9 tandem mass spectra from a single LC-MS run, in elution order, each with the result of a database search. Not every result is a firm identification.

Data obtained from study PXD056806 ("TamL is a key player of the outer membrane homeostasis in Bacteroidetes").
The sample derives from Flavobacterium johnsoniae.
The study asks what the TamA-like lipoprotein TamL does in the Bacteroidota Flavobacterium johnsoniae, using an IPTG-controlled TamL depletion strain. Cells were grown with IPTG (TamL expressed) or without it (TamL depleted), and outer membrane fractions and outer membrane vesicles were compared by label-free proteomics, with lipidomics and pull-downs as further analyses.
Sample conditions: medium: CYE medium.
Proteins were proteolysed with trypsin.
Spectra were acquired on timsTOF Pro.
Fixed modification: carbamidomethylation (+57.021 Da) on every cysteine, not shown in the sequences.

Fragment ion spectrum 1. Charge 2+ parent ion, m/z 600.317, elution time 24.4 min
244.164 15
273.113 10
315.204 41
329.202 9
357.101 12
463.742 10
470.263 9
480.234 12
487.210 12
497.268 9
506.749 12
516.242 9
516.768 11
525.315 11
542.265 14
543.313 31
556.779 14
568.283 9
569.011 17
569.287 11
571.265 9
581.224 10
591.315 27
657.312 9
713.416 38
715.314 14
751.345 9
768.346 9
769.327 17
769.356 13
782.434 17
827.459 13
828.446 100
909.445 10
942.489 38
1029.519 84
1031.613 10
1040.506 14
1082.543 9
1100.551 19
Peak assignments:
mz,ion
244.16,y2 +PK
315.20,y3 +A
543.31,y5 +EV
713.42,y7 +GI
828.45,y8 +N[Deamidated]
942.49,y9 +N
1029.52,y10 +S
1100.55,y11 +A
487.21,b5
657.31,b7 +GI
506.75,y10-NH3^2+
1082.54,y11-H2O
542.27,y11-NH3^2+
768.35,b8-H2O
769.33,b8-NH3
591.32,precursor-H2O^2+
Interpretation: VASNN[Deamidated]GIEVAPK
Match confidence: high
Could also be: VASN[Deamidated]NGIEVAPK, very low
Too few site-determining ions to place the modification firmly.
Modified residues: deamidation on N5
Theoretical neutral mass: 1198.6194 Da
Backbone bonds with an ion: 8 of 11
Protein match: Quinol:cytochrome c oxidoreductase pentaheme cytochrome subunit (SAMN05444388_101281, A0A1M6RBX4)
Protein positions: 196-207
Organism: Flavobacterium johnsoniae
Order not fixed by the main ion series: G6-I7, E8-V9, P11-K12

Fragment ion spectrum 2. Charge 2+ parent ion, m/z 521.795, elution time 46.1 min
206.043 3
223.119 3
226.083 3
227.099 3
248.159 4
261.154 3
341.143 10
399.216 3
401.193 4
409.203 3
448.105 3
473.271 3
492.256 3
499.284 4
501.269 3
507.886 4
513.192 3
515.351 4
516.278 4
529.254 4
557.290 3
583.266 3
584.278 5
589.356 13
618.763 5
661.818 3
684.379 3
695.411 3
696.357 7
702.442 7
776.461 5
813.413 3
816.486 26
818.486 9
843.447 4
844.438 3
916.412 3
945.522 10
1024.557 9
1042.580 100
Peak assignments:
mz,ion
248.16,y2 +TK
589.36,y5 +ELV
702.44,y6 +I
816.49,y7 +N
945.52,y8 +E
473.27,y8^2+
227.10,b2 +PE
341.14,b3 +N
583.27,b5 +IE
696.36,b6 +L
1042.58,precursor
Interpretation: PENIELVTK
Match confidence: very high
Modified residues: none
Theoretical neutral mass: 1041.5706 Da
Backbone bonds with an ion: 7 of 8
Protein match: Phosphate acetyltransferase (SAMN05444388_10446, A0A1M5M4L0)
Protein positions: 179-187
Organism: Flavobacterium johnsoniae
Order not fixed by the main ion series: T8-K9

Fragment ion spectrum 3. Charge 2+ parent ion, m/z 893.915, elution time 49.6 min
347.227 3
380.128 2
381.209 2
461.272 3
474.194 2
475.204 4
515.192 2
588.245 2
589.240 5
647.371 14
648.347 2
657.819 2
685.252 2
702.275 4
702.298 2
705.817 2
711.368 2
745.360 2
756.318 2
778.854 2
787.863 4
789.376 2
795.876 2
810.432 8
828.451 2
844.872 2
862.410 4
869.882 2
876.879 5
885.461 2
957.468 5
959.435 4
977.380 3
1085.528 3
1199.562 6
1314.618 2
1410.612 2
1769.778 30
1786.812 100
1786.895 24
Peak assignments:
mz,ion
347.23,y3 +SIK
461.27,y4 +N
647.37,y6 +SV
810.43,y7 +Y
957.47,y8 +M[Oxidation]
1085.53,y9 +Q
1199.56,y10 +N
787.86,y13^2+ +FNN
474.19,b4
588.25,b5 +N
702.28,b6 +N
977.38,b8 +QM[Oxidation]
1410.61,y12-NH3
705.82,y12-NH3^2+
778.85,y13-H2O^2+
685.25,b6-NH3
Interpretation: DPFNNNQM[Oxidation]YSVNSIK
Match confidence: high
Modified residues: oxidation on M8
Theoretical neutral mass: 1785.7992 Da
Backbone bonds with an ion: 9 of 14
Protein match: SusC-like TonB-dependent receptor (Fjoh_0403, A5FMY7)
Protein positions: 718-732
Organism: Flavobacterium johnsoniae
Order not fixed by the main ion series: D1-P2, F3-N4, S10-V11, S13-K15

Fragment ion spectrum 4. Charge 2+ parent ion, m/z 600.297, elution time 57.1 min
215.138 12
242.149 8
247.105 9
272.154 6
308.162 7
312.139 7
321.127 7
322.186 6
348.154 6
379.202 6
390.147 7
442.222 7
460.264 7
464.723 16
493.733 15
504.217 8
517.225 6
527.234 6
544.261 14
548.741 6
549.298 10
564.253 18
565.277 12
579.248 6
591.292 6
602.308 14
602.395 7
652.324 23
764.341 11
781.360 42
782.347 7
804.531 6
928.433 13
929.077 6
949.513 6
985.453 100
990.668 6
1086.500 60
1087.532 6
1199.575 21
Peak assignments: no assignments
Interpretation: not identified

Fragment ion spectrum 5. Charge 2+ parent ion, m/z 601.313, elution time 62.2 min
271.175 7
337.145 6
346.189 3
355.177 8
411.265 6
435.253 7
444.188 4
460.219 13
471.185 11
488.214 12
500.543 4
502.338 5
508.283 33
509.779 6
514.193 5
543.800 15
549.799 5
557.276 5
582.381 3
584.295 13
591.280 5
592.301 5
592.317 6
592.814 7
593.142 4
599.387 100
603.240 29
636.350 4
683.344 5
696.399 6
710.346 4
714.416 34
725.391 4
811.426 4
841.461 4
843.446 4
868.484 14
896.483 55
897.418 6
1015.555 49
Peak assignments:
mz,ion
502.34,y4
599.39,y5 +P
714.42,y6 +D
868.48,y8 +T[Dehydrated]A
1015.56,y9 +F
508.28,y9^2+
543.80,y10^2+ +A
488.21,b5
603.24,b6 +D
271.18,y2-NH3
696.40,y6-H2O
460.22,a5
Interpretation: DAFT[Dehydrated]ADPTLLR
Match confidence: high
Modified residues: dehydration on T4
Theoretical neutral mass: 1200.6139 Da
Backbone bonds with an ion: 6 of 10
Order not fixed by the main ion series: T4-A5, T8-R11

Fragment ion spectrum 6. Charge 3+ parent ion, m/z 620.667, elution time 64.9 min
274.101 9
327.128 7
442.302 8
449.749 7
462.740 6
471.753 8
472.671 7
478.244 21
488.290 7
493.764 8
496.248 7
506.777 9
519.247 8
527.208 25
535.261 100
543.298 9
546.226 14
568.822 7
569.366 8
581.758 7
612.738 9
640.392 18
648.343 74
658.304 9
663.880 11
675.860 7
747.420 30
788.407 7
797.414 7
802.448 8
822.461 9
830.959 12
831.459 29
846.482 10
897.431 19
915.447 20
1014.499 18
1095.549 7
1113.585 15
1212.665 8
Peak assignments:
mz,ion
478.24,y4
535.26,y5 +G
648.34,y6 +I
747.42,y7 +V
846.48,y8 +V
658.30,b7
915.45,b9 +KE
1014.50,b10 +V
1113.59,b11 +V
1212.67,b12 +V
527.21,b6-H2O
897.43,b9-H2O
1095.55,b11-H2O
Interpretation: EAGDTALKEVVVIGYGT[Dehydrated]R
Match confidence: very low

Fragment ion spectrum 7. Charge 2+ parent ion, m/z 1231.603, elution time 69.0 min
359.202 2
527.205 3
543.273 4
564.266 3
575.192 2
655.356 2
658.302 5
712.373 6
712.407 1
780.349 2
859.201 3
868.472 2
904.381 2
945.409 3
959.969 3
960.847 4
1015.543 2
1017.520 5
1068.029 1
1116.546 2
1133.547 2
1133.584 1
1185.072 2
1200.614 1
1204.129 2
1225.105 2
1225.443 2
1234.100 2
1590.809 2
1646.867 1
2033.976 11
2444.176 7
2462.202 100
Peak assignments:
mz,ion
359.20,y3 +PSR
655.36,y6 +QPA
712.37,y7 +G
868.47,y9 +GV
1015.54,y10 +F
1200.61,y13 +GGA
2033.98,y21
543.27,b5
658.30,b6 +N[Deamidated]
1133.55,b11
2462.20,precursor
Interpretation: VTEVNN[Deamidated]GTGFIEGGAFGVGQPAPSR
Match confidence: high
Modified residues: deamidation on N6
Theoretical neutral mass: 2461.1874 Da
Backbone bonds with an ion: 10 of 24
Order not fixed by the main ion series: V1-V4, G7-I11, G13-A15, G17-V18, Q20-A22, P23-R25

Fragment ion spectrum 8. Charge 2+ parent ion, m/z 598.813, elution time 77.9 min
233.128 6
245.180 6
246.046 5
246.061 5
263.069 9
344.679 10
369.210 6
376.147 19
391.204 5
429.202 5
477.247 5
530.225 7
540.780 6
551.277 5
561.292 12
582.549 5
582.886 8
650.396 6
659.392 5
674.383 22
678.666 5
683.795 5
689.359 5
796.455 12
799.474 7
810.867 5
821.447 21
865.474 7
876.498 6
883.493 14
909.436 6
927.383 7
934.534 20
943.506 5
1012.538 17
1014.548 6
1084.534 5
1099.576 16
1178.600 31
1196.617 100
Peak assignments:
mz,ion
796.46,y6
883.49,y7 +S
1012.54,y8 +E
1099.58,y9 +S
865.47,y7-H2O
530.23,b5-H2O
1196.62,precursor
Interpretation: PSESFIFELK
Match confidence: high
Modified residues: none
Theoretical neutral mass: 1195.6125 Da
Backbone bonds with an ion: 4 of 9
Protein match: Alpha-amylase (BKM63_13930, A0A1J7BSD7)
Protein positions: 614-623
Organism: Flavobacterium johnsoniae
Order not fixed by the main ion series: F5-K10

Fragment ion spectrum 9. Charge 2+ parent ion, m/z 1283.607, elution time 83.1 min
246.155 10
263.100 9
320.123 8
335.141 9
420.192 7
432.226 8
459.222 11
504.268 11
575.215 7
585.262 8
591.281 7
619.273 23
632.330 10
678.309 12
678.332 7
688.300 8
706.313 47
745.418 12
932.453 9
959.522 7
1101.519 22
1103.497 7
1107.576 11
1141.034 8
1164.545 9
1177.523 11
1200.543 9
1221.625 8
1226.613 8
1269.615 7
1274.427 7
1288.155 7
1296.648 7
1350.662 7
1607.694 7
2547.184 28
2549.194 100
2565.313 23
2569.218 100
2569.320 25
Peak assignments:
mz,ion
246.16,y2 +AR
959.52,y8
1141.03,y19^2+
619.27,b6
706.31,b7 +S
1607.69,b14
688.30,b7-H2O
1200.54,b11-NH3
591.28,a6
678.31,a7
Interpretation: DGIFAN[Deamidated]SPWIDENFNTIQAWAR
Match confidence: very low